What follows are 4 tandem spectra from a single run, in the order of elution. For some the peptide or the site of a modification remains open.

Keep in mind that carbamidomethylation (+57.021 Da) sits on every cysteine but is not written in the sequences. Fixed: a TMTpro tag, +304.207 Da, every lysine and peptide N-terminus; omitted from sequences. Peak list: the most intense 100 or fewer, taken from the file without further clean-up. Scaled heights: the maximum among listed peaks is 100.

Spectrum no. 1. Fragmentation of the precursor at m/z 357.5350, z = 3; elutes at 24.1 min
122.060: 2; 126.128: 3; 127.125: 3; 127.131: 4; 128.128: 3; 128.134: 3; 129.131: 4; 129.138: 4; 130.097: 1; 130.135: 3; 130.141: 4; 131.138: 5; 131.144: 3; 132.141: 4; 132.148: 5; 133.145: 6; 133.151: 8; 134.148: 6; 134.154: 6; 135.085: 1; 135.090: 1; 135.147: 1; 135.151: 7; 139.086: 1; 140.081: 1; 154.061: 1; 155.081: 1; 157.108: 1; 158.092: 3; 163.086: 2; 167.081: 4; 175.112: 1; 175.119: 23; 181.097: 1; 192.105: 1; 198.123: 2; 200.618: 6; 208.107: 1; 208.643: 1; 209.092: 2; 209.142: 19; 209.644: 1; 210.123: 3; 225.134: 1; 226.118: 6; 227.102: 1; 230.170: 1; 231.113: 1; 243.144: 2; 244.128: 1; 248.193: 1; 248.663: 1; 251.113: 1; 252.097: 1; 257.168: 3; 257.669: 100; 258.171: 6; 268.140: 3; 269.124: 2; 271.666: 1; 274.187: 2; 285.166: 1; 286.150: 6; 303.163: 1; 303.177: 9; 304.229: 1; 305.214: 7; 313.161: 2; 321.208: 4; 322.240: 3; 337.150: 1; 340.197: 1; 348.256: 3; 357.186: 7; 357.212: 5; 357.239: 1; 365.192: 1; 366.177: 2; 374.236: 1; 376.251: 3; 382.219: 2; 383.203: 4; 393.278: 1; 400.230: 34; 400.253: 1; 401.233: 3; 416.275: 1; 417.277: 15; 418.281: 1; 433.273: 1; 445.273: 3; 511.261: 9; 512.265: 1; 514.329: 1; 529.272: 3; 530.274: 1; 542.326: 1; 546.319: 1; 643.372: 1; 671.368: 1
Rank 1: AS(-h2o)PEPQR, probability 0.90
Mods: dehydration on S2
Bonds covered: 6 of 6
Peak identities:
| m/z | ion |
|---|---|
| 400.23 | y3 |
| 175.12 | y1 |
| 417.28 | a2 |
| 511.26 | y4-H2O |
| 303.18 | y2 |
| 133.15 | tag reporter |
| 305.21 | tag ion |
| 135.15 | tag reporter |
| 226.12 | internal PQ |
| 134.15 | tag reporter |
| 134.15 | tag reporter |
| 286.15 | y2-NH3 |
| 200.62 | y3(2+) |
| 133.15 | tag reporter |
| 132.15 | tag reporter |
| 131.14 | tag reporter |
| 167.08 | internal S(-h2o)P |
| 129.14 | tag reporter |
| 127.13 | tag reporter |
| 383.20 | y3-NH3 |
| 129.13 | tag reporter |
| 132.14 | tag reporter |
| 130.14 | tag reporter |
| 445.27 | b2 |
| 131.14 | tag reporter |
| 128.13 | tag reporter |
| 130.14 | tag reporter |
| 529.27 | y4 |
| 126.13 | tag reporter |
| 376.25 | b1 |
| 127.13 | tag reporter |
| 348.26 | a1 |
| 158.09 | y1-NH3 |
| 128.13 | tag reporter |
| 401.23 | y3 M+1 |
| 382.22 | y3-H2O |
| 209.09 | internal PE-H2O |
| 198.12 | internal PQ-CO |
| 227.10 | internal PE |
| 542.33 | b3 |
| 418.28 | a2 M+1 |
| 671.37 | b4 |
| 139.09 | internal S(-h2o)P-CO |
| 285.17 | y2-H2O |
| 643.37 | a4 |
| 512.27 | y4-H2O M+1 |
| 192.11 | y3-NH3(2+) |
| 157.11 | y1-H2O |
| 514.33 | a3 |
| 530.27 | y4 M+1 |
| 135.15 | tag reporter |

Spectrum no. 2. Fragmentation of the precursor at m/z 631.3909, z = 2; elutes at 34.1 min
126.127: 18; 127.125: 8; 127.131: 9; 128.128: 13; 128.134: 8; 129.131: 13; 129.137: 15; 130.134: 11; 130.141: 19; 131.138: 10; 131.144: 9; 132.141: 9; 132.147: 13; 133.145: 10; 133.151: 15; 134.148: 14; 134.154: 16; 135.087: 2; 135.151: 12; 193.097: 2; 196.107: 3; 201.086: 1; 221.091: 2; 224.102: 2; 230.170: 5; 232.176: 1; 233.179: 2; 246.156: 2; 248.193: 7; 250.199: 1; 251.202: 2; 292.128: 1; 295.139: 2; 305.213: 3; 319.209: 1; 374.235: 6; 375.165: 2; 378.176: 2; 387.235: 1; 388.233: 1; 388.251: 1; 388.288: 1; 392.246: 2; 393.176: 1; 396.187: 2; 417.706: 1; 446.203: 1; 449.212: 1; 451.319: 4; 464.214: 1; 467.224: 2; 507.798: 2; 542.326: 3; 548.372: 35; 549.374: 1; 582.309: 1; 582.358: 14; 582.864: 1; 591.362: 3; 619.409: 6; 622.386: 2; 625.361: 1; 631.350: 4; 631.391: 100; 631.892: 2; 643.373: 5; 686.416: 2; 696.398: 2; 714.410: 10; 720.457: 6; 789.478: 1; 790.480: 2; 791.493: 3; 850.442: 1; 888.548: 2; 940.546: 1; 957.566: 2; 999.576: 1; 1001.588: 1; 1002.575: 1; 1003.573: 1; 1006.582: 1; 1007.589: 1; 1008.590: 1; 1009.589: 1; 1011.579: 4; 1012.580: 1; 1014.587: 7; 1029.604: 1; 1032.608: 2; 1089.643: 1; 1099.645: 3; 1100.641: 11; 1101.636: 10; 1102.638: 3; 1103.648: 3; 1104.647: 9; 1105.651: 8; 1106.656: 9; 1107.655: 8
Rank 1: T(-h2o)PGTAPK, probability 0.90
Mods: dehydration on T1
Bonds covered: 5 of 6
Peak identities:
| m/z | ion |
|---|---|
| 631.39 | precursor(2+) |
| 548.37 | y2 |
| 130.14 | tag reporter |
| 126.13 | tag reporter |
| 134.15 | tag reporter |
| 133.15 | tag reporter |
| 129.14 | tag reporter |
| 134.15 | tag reporter |
| 128.13 | tag reporter |
| 129.13 | tag reporter |
| 132.15 | tag reporter |
| 135.15 | tag reporter |
| 130.13 | tag reporter |
| 131.14 | tag reporter |
| 714.41 | b5 |
| 133.15 | tag reporter |
| 131.14 | tag reporter |
| 132.14 | tag reporter |
| 127.13 | tag reporter |
| 128.13 | tag reporter |
| 127.13 | tag reporter |
| 619.41 | y3 |
| 720.46 | y4 |
| 643.37 | b4 |
| 451.32 | y1 |
| 305.21 | tag ion |
| 542.33 | b3 |
| 631.89 | precursor(2+) M+1 |
| 686.42 | a5 |
| 622.39 | precursor-H2O(2+) |
| 696.40 | b5-H2O |
| 549.37 | y2 M+1 |
| 625.36 | b4-H2O |
| 388.25 | b1 |

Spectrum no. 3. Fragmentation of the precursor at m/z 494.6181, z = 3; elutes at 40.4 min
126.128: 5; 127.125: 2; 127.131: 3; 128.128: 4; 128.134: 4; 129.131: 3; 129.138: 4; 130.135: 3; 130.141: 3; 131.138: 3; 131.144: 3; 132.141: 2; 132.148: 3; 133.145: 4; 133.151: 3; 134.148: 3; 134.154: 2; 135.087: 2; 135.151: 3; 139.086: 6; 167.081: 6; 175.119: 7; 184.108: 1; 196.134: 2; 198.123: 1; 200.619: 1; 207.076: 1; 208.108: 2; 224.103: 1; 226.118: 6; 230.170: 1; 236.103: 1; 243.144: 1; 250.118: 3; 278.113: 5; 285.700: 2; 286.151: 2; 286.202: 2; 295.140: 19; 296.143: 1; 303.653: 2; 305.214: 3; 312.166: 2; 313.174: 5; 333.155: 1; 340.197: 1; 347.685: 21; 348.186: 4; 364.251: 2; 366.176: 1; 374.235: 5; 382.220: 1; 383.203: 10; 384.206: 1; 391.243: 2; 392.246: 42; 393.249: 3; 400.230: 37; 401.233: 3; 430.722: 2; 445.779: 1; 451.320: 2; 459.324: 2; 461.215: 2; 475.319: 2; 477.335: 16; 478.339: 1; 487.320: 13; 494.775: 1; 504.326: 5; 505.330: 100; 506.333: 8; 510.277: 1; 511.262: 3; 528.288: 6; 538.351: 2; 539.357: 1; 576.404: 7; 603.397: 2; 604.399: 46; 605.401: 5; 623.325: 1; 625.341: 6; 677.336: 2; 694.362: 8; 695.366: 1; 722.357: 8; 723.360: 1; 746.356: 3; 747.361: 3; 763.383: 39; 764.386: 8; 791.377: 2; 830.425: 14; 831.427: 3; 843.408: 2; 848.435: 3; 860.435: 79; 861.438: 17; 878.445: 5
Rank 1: SIVPSS(-h2o)PQPQR, probability 0.90
Mods: dehydration on S6
Bonds covered: 8 of 10
Peak identities:
| m/z | ion |
|---|---|
| 505.33 | b2 |
| 860.44 | y8-H2O |
| 604.40 | b3 |
| 392.25 | b1 |
| 763.38 | y7-H2O |
| 400.23 | y3 |
| 347.69 | y6(2+) |
| 295.14 | internal S(-h2o)PQ |
| 861.44 | y8-H2O M+1 |
| 477.34 | a2 |
| 487.32 | b2-H2O |
| 383.20 | y3-NH3 |
| 506.33 | b2 M+1 |
| 694.36 | y6 |
| 764.39 | y7-H2O M+1 |
| 576.40 | a3 |
| 175.12 | y1 |
| 625.34 | y5 |
| 226.12 | internal PQ |
| 139.09 | internal S(-h2o)P-CO |
| 167.08 | internal S(-h2o)P |
| 528.29 | y4 |
| 126.13 | tag reporter |
| 878.45 | y8 |
| 605.40 | b3 M+1 |
| 313.17 | y5(2+) |
| 129.14 | tag reporter |
| 128.13 | tag reporter |
| 348.19 | y6(2+) M+1 |
| 133.15 | tag reporter |
| 128.13 | tag reporter |
| 130.14 | tag reporter |
| 132.15 | tag reporter |
| 129.13 | tag reporter |
| 134.15 | tag reporter |
| 131.14 | tag reporter |
| 131.14 | tag reporter |
| 135.15 | tag reporter |
| 130.14 | tag reporter |
| 393.25 | b1 M+1 |
| 401.23 | y3 M+1 |
| 305.21 | tag ion |
| 133.15 | tag reporter |
| 127.13 | tag reporter |
| 511.26 | y4-NH3 |
| 127.13 | tag reporter |
| 134.15 | tag reporter |
| 132.14 | tag reporter |
| 677.34 | y6-NH3 |
| 430.72 | y8-H2O(2+) |
| 364.25 | a1 |
| 286.15 | y2-NH3 |
| 695.37 | y6 M+1 |
| 200.62 | y3(2+) |
| 198.12 | internal PQ-CO |
| 384.21 | y3-NH3 M+1 |
| 510.28 | y4-H2O |
| 478.34 | a2 M+1 |
| 296.14 | internal S(-h2o)PQ M+1 |
| 382.22 | y3-H2O |

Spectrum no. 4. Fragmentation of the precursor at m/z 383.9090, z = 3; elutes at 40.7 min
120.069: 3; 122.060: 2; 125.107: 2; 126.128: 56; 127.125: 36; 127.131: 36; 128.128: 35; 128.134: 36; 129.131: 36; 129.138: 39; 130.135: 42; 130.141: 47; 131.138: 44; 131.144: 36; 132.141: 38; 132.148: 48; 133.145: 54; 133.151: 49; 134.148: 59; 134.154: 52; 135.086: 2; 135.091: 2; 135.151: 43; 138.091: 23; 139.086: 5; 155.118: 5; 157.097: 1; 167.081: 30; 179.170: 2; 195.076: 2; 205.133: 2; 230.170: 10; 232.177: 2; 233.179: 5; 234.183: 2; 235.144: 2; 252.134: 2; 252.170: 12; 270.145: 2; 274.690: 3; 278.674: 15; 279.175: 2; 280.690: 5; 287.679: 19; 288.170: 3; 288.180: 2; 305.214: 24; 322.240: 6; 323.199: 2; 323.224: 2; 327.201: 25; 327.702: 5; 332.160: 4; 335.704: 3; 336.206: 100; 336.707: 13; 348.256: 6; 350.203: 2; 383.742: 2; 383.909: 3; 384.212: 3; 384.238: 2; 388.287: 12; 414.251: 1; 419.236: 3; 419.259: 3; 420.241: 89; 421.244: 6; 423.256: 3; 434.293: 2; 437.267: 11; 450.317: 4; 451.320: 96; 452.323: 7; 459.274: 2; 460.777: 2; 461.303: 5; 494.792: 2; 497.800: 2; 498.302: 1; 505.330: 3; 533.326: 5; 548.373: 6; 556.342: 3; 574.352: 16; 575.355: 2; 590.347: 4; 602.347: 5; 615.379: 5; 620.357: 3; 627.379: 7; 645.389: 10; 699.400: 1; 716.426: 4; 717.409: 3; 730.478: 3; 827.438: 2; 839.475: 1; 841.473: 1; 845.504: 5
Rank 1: none found

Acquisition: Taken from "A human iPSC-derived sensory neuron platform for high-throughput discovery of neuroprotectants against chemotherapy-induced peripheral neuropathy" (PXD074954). Organism of origin: Homo sapiens. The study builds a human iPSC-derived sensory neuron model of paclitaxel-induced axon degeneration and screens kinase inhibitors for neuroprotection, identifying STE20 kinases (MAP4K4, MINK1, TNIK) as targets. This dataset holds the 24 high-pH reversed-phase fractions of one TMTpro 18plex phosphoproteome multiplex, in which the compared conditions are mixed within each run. Sample details: run type: fraction series; extract: Fe-NTA phosphopeptide enrichment; fraction: 18. The proteins had been digested by trypsin. MS2 spectra: HCD, acquired on Orbitrap Ascend.